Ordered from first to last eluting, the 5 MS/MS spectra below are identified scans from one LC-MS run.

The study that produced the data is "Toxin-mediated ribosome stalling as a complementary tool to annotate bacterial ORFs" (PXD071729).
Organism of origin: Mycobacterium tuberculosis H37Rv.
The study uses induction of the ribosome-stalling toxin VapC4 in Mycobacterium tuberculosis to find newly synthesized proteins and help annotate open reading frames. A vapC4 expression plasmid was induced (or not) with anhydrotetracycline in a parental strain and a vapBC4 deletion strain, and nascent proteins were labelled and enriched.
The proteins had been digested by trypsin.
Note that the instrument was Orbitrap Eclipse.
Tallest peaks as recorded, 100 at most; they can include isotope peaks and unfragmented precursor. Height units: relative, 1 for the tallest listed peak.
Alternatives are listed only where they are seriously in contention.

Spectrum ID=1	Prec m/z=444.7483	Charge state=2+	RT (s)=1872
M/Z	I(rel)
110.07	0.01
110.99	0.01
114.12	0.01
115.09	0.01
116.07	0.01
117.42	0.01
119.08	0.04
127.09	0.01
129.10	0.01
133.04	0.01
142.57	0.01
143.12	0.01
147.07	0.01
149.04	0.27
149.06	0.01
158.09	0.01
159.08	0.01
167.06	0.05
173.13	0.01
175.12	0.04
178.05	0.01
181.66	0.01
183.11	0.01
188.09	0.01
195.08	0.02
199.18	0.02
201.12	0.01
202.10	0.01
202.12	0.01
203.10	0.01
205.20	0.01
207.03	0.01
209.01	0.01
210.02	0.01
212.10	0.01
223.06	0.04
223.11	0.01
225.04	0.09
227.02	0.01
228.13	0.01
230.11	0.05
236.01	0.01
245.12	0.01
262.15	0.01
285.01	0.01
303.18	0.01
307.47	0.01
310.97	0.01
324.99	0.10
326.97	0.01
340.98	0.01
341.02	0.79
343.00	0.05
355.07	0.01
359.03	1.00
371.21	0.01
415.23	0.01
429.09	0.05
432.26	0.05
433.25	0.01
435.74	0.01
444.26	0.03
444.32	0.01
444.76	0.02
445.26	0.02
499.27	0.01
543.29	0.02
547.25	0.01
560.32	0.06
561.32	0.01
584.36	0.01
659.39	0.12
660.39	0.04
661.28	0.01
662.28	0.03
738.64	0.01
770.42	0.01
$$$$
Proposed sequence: TQVQGLSR
Confidence in the match: highly likely
Other contenders: none in contention
Modified residues: none; Formula: C36H65N13O13; Monoisotopic mass: 887.4825 Da; Cleavages seen: 5 of 7; Source protein: histidine kinase (Rv3365c, Q93IG6); Position in protein: 192-199
Peak assignments: 158.09 -> y1-NH3; 175.12 -> y1; 202.12 -> a2; 212.10 -> b2-H2O; 230.11 -> b2; 245.12 -> y2-NH3; 262.15 -> y2; 415.23 -> y4-NH3; 432.26 -> y4; 435.74 -> parent-H2O^2; 543.29 -> y5-NH3; 560.32 -> y5; 561.32 -> y5 M+1; 659.39 -> y6; 660.39 -> y6 M+1; 770.42 -> y7-NH3

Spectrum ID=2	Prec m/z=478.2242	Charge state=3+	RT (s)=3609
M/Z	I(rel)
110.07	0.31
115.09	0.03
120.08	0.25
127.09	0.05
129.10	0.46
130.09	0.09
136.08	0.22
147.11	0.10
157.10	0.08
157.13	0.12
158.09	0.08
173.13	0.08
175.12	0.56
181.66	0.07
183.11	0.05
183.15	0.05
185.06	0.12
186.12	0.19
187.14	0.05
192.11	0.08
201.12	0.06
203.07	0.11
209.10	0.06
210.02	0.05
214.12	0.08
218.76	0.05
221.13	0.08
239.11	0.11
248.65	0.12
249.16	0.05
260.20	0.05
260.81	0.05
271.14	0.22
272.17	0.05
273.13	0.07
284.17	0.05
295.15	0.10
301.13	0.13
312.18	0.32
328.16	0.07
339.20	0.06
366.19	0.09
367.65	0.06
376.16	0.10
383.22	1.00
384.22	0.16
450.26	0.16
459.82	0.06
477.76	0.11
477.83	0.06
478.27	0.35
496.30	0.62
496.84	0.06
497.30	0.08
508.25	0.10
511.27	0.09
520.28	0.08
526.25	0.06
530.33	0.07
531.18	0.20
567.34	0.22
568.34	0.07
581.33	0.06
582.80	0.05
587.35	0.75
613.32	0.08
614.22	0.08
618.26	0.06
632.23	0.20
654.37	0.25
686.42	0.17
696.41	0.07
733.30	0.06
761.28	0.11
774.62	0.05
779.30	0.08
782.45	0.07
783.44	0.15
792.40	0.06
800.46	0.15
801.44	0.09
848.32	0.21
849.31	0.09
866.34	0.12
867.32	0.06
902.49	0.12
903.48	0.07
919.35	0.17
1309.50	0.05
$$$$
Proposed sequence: DDYHTFSALAHR
Confidence in the match: almost certain
Other contenders: none in contention
Modified residues: none; Formula: C63H89N19O20; Monoisotopic mass: 1431.6531 Da; Cleavages seen: 9 of 11; Source protein: Probable biotin sulfoxide reductase BisC (BDS reductase) (BSO reductase) (bisC, O06817); Position in protein: 500-511
Peak assignments: 110.07 -> immonium H; 120.08 -> immonium F; 136.08 -> immonium Y; 158.09 -> y1-NH3; 175.12 -> y1; 192.11 -> y3^2; 203.07 -> a2; 209.10 -> internal AH; 239.11 -> internal HT; 248.65 -> y4^2; 249.16 -> y4^2 M+1; 273.13 -> internal YH-CO; 284.17 -> y5^2; 295.15 -> y2-NH3; 301.13 -> internal YH; 312.18 -> y2; 366.19 -> y3-NH3; 383.22 -> y3; 384.22 -> y3 M+1; 496.30 -> y4; 497.30 -> y4 M+1; 511.27 -> y9-H2O^2; 520.28 -> y9^2; 531.18 -> b4; 567.34 -> y5; 568.34 -> y5 M+1; 614.22 -> b5-H2O; 632.23 -> b5; 654.37 -> y6; 761.28 -> b6-H2O; 779.30 -> b6; 801.44 -> y7; 848.32 -> b7-H2O; 866.34 -> b7; 902.49 -> y8; 919.35 -> b8-H2O
Likely interfering peptide: GVNVGGVNLK [z=2] - 147.11 -> y1; 157.10 -> b2; 260.20 -> y2; 271.14 -> b3; 530.33 -> y5; 587.35 -> y6; 686.42 -> y7; 800.46 -> y8

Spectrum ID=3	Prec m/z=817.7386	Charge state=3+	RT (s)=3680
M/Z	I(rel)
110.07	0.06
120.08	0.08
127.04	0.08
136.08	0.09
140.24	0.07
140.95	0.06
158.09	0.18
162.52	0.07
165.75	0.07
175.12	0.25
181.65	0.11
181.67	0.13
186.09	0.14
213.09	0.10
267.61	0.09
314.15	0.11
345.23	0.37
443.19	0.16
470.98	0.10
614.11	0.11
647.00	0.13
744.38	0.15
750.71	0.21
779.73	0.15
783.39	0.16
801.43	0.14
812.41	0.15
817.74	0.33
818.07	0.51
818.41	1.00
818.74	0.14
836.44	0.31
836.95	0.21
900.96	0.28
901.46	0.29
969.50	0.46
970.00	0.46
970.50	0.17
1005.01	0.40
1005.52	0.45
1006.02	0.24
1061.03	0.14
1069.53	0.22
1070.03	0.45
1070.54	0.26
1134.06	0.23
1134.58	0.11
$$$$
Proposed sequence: NAQEAHEAIRPAGETFATPDAVR
Confidence in the match: highly likely
Other contenders: none in contention
Modified residues: none; Formula: C104H163N33O36; Monoisotopic mass: 2450.1938 Da; Cleavages seen: 10 of 22; Source protein: DNA topoisomerase 1 (topA, P9WG49); Position in protein: 384-406
Peak assignments: 110.07 -> immonium H; 120.08 -> immonium F; 158.09 -> a2; 175.12 -> y1; 186.09 -> b2; 213.09 -> internal PD; 314.15 -> b3; 345.23 -> y3; 443.19 -> b4; 744.38 -> y14^2; 779.73 -> y22^3; 817.74 -> parent^3; 818.07 -> parent^3 M+1; 818.41 -> parent^3 M+2; 818.74 -> parent^3 M+3; 836.44 -> y16^2; 836.95 -> y16^2 M+1; 900.96 -> y17^2; 901.46 -> y17^2 M+1; 969.50 -> y18^2; 970.00 -> y18^2 M+1; 970.50 -> y18^2 M+2; 1005.01 -> y19^2; 1005.52 -> y19^2 M+1; 1006.02 -> y19^2 M+2; 1061.03 -> y20-NH3^2; 1069.53 -> y20^2; 1070.03 -> y20^2 M+1; 1070.54 -> y20^2 M+2

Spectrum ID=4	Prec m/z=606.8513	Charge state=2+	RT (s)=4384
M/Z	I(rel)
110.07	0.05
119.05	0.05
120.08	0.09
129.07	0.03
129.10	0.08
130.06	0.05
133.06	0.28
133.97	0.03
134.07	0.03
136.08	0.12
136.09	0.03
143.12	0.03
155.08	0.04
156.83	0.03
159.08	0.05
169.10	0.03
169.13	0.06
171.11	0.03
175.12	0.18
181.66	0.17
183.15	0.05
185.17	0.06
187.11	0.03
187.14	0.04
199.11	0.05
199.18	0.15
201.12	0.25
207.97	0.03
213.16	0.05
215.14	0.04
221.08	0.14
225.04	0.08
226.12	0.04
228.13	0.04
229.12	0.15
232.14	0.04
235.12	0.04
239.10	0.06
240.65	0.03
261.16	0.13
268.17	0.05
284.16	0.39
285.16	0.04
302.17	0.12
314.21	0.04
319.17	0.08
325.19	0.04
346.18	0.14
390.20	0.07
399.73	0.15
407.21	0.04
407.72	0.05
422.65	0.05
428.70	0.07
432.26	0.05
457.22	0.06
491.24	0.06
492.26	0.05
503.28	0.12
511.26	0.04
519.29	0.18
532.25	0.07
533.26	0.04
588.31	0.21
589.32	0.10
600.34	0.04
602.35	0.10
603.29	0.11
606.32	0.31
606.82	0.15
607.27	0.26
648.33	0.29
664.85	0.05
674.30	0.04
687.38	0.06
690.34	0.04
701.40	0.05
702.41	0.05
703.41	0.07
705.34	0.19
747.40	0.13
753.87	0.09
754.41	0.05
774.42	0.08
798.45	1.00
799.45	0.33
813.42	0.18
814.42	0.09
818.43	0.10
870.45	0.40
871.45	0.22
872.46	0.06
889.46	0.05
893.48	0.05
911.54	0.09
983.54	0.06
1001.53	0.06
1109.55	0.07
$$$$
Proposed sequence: TSLLPTGPVTAR
Confidence in the match: highly likely
Other contenders: none in contention
Modified residues: none; Formula: C53H93N15O17; Monoisotopic mass: 1211.6874 Da; Cleavages seen: 5 of 11; Source protein: DNA-3-methyladenine glycosylase II (Rv0142, P96819); Position in protein: 47-58
Peak assignments: 175.12 -> y1; 284.16 -> b3-H2O; 285.16 -> b3-H2O M+1; 302.17 -> b3; 399.73 -> y8^2; 600.34 -> y6; 701.40 -> y7; 798.45 -> y8; 799.45 -> y8 M+1; 911.54 -> y9
Likely interfering peptide: DLIGPLAADGNR [z=2] - 229.12 -> b2; 346.18 -> y3; 532.25 -> y5; 603.29 -> y6; 813.42 -> y8; 870.45 -> y9; 983.54 -> y10

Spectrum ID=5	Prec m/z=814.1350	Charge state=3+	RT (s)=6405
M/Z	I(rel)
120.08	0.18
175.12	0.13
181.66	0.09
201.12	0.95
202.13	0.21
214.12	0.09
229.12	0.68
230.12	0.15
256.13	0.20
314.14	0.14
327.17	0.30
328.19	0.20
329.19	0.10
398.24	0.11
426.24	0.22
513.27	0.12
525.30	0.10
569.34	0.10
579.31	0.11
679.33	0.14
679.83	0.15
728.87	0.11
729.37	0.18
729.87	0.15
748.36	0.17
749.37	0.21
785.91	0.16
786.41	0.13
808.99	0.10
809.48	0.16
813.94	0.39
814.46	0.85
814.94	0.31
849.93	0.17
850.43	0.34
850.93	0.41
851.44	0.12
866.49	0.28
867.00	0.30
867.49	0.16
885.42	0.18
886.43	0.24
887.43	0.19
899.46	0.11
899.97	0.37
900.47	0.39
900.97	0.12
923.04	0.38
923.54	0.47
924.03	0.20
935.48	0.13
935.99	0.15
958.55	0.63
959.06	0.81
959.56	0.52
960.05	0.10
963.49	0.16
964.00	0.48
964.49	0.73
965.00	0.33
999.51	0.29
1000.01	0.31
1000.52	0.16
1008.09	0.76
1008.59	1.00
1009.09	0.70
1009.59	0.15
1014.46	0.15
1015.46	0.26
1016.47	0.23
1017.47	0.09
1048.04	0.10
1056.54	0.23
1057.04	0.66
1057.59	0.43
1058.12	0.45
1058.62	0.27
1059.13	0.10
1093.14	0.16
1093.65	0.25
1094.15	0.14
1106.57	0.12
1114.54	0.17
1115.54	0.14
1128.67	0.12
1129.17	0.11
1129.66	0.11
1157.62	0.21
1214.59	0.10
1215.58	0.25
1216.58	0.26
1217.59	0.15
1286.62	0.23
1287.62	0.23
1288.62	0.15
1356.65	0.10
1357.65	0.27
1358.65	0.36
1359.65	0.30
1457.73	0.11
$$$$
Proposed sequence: SPAAVVALDEVTLAAPIPRPPSIR
Confidence in the match: almost certain
Other contenders: none in contention
Modified residues: none; Formula: C110H186N30O32; Monoisotopic mass: 2439.3849 Da; Cleavages seen: 10 of 23; Source protein: Possible bifunctional enzyme: 2-hydroxyhepta-2,4-diene-1,7-dioate isomerase (HHDD isomerase) + cyclase/dehydrase (Rv0939, O86346); Position in protein: 52-75
Peak assignments: 175.12 -> y1; 256.13 -> b3; 327.17 -> b4; 398.24 -> a5; 426.24 -> b5; 525.30 -> b6; 569.34 -> y5; 808.99 -> y15^2; 866.49 -> y16^2; 867.00 -> y16^2 M+1; 867.49 -> y16^2 M+2; 923.04 -> y17^2; 923.54 -> y17^2 M+1; 924.03 -> y17^2 M+2; 935.48 -> b10-H2O; 958.55 -> y18^2; 959.06 -> y18^2 M+1; 959.56 -> y18^2 M+2; 960.05 -> y18^2 M+3; 1008.09 -> y19^2; 1008.59 -> y19^2 M+1; 1009.09 -> y19^2 M+2; 1009.59 -> y19^2 M+3; 1093.14 -> y21^2; 1093.65 -> y21^2 M+1; 1094.15 -> y21^2 M+2; 1128.67 -> y22^2; 1129.17 -> y22^2 M+1
Likely interfering peptide: DLVNAGAVELVAATVEHGASSEAAR [z=3] - 229.12 -> b2; 328.19 -> b3; 748.36 -> y8; 885.42 -> y9; 1014.46 -> y10; 1356.65 -> y14